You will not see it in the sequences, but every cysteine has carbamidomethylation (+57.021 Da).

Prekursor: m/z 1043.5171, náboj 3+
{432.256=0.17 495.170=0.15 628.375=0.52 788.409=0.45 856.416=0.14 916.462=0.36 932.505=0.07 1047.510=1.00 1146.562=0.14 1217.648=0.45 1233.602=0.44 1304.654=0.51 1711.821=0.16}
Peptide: TALTLREFDGLSYEDIASVMQCPVGTVR
Confidence: probable, 90%
Mods: only the fixed ones; Formula: C135H218N36O45S2; Precursor mass error: -0.8 ppm; Bond coverage: 11 of 27; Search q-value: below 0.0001; Observed mass: 3127.529 Da; Stretches of unproven order: T1-F8, D9-L11, S12-D15, P23-V24, G25-R28
Annotated peaks: y4 = 432.256, int(SYED) = 495.170, y6 = 628.375, y7 = 788.409, b15 2+ = 856.416, y8 = 916.462, b8 = 932.505, y9 = 1047.510, y10 = 1146.562, b11 = 1217.648, y11 = 1233.602, y12 = 1304.654, b15 = 1711.821

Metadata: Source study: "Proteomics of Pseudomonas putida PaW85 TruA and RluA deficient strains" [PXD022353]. The biological material was derived from Pseudomonas putida KT2440. Sample details: strain: PaW85 (KT2440 isogenic); material: whole cells; genotype: wild type; medium: M9 glucose + casamino acids; time: mid-log phase. The proteins were cleaved with trypsin. Instrument used: LTQ Orbitrap XL.